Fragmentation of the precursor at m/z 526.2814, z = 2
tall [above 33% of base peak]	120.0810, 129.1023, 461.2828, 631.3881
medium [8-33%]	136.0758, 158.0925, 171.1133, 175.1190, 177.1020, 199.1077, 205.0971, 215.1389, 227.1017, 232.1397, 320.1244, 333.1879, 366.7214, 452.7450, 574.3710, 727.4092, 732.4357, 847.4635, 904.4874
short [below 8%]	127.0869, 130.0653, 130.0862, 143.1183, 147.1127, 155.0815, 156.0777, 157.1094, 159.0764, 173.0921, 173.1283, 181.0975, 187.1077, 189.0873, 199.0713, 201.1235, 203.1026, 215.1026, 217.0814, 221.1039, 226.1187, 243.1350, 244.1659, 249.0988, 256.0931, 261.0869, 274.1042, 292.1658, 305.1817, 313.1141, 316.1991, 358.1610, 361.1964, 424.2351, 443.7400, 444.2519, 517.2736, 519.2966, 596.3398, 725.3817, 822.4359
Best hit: FGDTGIKTGR (99%)
Precursor error: +2.3 ppm
Cleavages seen: 9 of 9
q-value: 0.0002
Observed mass: 1050.548 Da
Assigned peaks:
120.0810: imm(F)
461.2828: y4
631.3881: y6
175.1190: y1
732.4357: y7
333.1879: y3
904.4874: y9
366.7214: y7 2+
205.0971: b2
847.4635: y8
320.1244: b3
177.1020: a2
574.3710: y5
452.7450: y9 2+
232.1397: y2
171.1133: GI internal
158.0925: y1-NH3
143.1183: GI-CO internal
444.2519: y4-NH3
217.0814: DT internal
189.0873: DT-CO internal
316.1991: y6 2+
274.1042: GDT internal
256.0931: GDT-H2O internal
517.2736: prec-H2O 2+
443.7400: y9-H2O 2+
159.0764: TG internal
199.0713: DT-H2O internal
424.2351: y8 2+
157.1094: y1-H2O

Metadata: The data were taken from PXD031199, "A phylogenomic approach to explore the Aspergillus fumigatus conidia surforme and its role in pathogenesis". Proteolytic enzyme: trypsin. The instrument in this experiment was Q Exactive HF.